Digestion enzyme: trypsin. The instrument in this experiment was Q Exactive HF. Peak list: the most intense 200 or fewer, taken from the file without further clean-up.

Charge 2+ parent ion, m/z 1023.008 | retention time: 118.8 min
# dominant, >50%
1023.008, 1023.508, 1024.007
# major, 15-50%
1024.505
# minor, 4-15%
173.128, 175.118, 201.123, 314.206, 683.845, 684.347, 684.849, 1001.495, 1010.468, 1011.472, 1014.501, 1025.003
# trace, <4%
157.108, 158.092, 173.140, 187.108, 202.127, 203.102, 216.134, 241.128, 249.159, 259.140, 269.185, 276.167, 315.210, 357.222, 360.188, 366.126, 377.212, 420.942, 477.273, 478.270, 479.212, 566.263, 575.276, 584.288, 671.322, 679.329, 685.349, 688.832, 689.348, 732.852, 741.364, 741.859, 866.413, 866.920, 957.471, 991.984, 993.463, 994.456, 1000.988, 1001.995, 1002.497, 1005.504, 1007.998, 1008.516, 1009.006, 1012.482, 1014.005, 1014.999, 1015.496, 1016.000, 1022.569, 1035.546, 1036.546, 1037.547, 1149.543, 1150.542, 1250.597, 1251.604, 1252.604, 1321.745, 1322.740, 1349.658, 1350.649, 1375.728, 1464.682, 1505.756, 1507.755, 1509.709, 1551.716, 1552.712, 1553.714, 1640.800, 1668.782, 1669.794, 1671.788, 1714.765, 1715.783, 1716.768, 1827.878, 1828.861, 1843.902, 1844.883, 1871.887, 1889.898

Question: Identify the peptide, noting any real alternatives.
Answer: SLLYSDITRPGGNMYTTR (confidence 99%)

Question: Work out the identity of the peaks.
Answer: prec 2+ M+1 = 1023.508, prec 2+ = 1023.008, prec 2+ M+2 = 1024.007, prec 2+ M+3 = 1024.505, y12 2+ = 683.845, y12 2+ M+1 = 684.347, b2 = 201.123, b3 = 314.206, y1 = 175.118, y12 2+ M+2 = 684.849, prec-H2O 2+ M+1 = 1014.501, a2 = 173.128, prec-H2O 2+ = 1014.005, prec-H2O 2+ M+2 = 1014.999, y14-NH3 = 1551.716, y14-NH3 M+1 = 1552.712, prec-H2O 2+ M+3 = 1015.496, y15-NH3 = 1714.765, y13-NH3 = 1464.682, y12-NH3 = 1349.658, b4 = 477.273, y12 2+ M+3 = 685.349, y14-NH3 M+2 = 1553.714, b3 M+1 = 315.210, y3-NH3 = 360.188, y2 = 276.167, y2-NH3 = 259.140, int LYSD = 479.212, y3 = 377.212, y16-NH3 = 1827.878, b15 = 1668.782, int YSD = 366.126, b6 = 679.329, b15 M+1 = 1669.794, b14 = 1505.756, y15 2+ = 866.413, a15 = 1640.800, y13 2+ = 741.364, y13-NH3 2+ = 732.852, y1-H2O = 157.108, y5 = 671.322, y15 2+ M+1 = 866.920, b2 M+1 = 202.127, y1-NH3 = 158.092, int TT = 203.102

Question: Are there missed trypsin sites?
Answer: None present.

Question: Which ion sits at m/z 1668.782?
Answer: The signal at m/z 1668.782 is annotated b15: the first 15 residues (SLLYSDITRPGGNMY), charge 1+.